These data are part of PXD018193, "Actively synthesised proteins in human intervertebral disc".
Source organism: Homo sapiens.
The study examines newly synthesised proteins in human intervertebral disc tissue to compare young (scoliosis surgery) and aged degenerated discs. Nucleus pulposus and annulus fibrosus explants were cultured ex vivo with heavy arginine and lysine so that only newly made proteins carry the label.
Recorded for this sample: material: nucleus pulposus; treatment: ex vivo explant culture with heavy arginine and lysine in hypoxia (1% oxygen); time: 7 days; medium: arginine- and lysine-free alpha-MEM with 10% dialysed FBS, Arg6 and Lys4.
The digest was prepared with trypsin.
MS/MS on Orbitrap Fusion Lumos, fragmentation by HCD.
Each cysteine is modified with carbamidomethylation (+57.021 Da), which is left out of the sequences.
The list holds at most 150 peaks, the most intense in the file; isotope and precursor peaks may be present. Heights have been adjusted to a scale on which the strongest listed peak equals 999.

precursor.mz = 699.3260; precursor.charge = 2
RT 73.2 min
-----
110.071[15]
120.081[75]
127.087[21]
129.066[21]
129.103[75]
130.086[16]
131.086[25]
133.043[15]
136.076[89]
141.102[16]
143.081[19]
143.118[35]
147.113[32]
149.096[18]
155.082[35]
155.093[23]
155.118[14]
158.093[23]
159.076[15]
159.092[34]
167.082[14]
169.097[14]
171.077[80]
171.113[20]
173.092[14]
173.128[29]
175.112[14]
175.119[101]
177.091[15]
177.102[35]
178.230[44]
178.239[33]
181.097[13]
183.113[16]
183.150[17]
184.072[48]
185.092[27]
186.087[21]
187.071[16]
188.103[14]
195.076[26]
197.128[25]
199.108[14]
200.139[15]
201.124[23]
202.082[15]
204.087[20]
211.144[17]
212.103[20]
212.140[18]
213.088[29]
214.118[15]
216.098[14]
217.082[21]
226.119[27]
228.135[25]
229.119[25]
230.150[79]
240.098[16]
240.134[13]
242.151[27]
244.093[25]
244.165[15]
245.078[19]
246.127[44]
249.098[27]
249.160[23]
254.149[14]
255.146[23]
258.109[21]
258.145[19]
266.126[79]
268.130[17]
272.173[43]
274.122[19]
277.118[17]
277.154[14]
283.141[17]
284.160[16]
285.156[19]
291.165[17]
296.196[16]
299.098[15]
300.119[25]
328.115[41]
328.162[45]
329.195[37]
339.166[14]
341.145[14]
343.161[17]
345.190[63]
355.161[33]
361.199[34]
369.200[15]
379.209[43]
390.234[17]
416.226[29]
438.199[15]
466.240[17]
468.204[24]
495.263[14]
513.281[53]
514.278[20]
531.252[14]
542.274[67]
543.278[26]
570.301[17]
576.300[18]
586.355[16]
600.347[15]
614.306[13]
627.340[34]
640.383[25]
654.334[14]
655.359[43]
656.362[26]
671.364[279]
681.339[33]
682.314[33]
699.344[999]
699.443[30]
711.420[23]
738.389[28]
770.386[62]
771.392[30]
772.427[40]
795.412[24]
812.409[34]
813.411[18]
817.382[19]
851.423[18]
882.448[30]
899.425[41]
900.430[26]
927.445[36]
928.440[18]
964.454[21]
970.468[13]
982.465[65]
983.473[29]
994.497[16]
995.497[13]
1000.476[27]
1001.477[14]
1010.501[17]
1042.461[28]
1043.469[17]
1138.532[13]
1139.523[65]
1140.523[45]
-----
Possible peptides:
1) SGDQGASGPAGPSGPR - 90%
Modifications: none
Formula: C55H88N20O23
Precursor mass error: +3.1 ppm
Bonds covered: 10 of 15
Protein: Collagen alpha-1(II) chain (COL2A1, P02458)
Position in protein: 1148-1163
Cleavage: one end was not made by the enzyme
Stretches of unproven order: S1-Q4, G5-A6, P9-A10
Peak identities: 158.093 (y1-NH3) | 175.119 (y1) | 255.146 (y2-NH3) | 272.173 (y2) | 329.195 (y3) | 416.226 (y4) | 495.263 (y5-H2O) | 513.281 (y5) | 570.301 (y6) | 738.389 (y8) | 795.412 (y9) | 882.448 (y10) | 1010.501 (y12)